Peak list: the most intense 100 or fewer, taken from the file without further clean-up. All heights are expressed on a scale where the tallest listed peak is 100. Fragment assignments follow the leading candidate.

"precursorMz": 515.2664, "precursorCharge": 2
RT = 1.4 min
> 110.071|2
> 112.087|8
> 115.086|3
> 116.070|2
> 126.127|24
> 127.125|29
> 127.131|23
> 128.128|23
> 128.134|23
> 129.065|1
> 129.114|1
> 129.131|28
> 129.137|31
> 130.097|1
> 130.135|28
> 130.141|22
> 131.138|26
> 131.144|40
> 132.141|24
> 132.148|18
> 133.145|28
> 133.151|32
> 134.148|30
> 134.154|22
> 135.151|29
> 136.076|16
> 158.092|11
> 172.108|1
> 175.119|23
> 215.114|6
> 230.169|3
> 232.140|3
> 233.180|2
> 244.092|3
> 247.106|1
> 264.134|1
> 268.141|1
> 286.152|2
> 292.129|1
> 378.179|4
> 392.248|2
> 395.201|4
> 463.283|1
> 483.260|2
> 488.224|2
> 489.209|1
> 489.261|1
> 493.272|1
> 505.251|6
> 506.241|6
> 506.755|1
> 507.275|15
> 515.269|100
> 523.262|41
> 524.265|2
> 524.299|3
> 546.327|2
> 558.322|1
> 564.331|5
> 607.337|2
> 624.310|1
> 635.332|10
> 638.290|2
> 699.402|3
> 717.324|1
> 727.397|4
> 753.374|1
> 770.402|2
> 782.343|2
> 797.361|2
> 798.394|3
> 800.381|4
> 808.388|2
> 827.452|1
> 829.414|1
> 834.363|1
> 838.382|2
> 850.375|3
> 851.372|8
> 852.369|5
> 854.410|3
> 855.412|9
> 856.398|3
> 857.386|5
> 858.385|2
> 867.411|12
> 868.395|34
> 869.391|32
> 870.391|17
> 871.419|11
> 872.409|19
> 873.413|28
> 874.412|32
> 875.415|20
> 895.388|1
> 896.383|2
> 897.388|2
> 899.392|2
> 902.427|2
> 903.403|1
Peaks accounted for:
  175.119 y1
  232.140 y2
  523.262 y5
  638.290 y6
  392.248 b1
  507.275 b2
  798.394 b5
  855.412 b6
  158.092 y1-NH3
  215.114 y2-NH3
  505.251 y5-H2O
  506.241 y5-NH3
  489.261 b2-H2O
  770.402 a5
  506.755 precursor-NH3²⁺
  515.269 precursor²⁺
  292.129 internal GFS
  112.087 R-NH3 immonium
  129.114 R immonium
  126.127 reporter ion
  127.125 reporter ion
  127.131 reporter ion
  128.128 reporter ion
  128.134 reporter ion
  129.131 reporter ion
  129.137 reporter ion
  130.135 reporter ion
  130.141 reporter ion
  131.138 reporter ion
  131.144 reporter ion
  132.141 reporter ion
  132.148 reporter ion
  133.145 reporter ion
  133.151 reporter ion
  134.148 reporter ion
  134.154 reporter ion
  135.151 reporter ion
  524.265 y5 M+1
Plausible peptides:
1. (tmtpro)-SDGFSGR	0.65
2. none of these	0.35

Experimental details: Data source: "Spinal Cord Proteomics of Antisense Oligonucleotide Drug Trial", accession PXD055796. Organism(s): Homo sapiens. Enzyme: trypsin. Which instrument and fragmentation? Orbitrap Astral and HCD.